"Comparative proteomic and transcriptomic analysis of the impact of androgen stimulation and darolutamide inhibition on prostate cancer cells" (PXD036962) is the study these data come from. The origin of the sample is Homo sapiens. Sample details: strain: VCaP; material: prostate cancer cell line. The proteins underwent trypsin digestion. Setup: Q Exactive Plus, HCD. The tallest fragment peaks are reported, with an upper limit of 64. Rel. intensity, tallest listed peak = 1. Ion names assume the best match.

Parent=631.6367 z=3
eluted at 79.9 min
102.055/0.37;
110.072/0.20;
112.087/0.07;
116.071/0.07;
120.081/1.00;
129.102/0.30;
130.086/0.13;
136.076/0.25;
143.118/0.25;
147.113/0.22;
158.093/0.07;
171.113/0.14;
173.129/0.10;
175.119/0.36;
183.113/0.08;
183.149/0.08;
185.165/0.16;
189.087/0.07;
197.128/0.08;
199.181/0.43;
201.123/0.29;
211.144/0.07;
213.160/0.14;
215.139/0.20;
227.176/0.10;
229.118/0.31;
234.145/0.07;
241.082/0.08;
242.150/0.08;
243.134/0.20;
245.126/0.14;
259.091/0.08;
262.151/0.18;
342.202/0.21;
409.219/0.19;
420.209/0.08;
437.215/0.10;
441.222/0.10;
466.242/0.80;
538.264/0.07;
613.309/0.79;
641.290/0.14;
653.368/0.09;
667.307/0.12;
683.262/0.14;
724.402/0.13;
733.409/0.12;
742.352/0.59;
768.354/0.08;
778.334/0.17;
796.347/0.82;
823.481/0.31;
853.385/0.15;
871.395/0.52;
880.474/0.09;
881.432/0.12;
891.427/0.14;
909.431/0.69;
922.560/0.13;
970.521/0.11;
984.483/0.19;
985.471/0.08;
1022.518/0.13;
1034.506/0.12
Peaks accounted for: y1 = 175.119, y2 = 262.151, y3 = 409.219, y4 = 466.242, y5 = 613.309, y6 = 742.352, y7 = 871.395, y8 = 984.483, b2 = 171.113, b4 = 437.215, b5 = 538.264, b6 = 667.307, b7 = 796.347, b8 = 909.431, b9 = 1022.518, y1-17 = 158.093, y2-17 = 245.126, y7-18 = 853.385, b7-18 = 778.334, b8-18 = 891.427, a2 = 143.118, a7 = 768.354, a8 = 881.432, internal IL-28 = 199.181, internal EI-28 = 215.139, internal IL = 227.176, internal EE-18 = 241.082, internal EI = 243.134, internal EE = 259.091, imm E = 102.055, imm H = 110.072, imm R-17 = 112.087, imm F = 120.081
Peptide candidates:
1. IGEHTEEILEEFGFSR: 99%
Calculated mass: 1891.8952 Da; Error: -3.7 ppm; Cleavages seen: 13 of 15; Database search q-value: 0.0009; Protein match: Alpha-methylacyl-CoA racemase (AMACR, Q9UHK6); Organism: Homo sapiens; Termini: one end was not made by the enzyme; Residues whose order the peaks leave open: I1-G2, E3-H4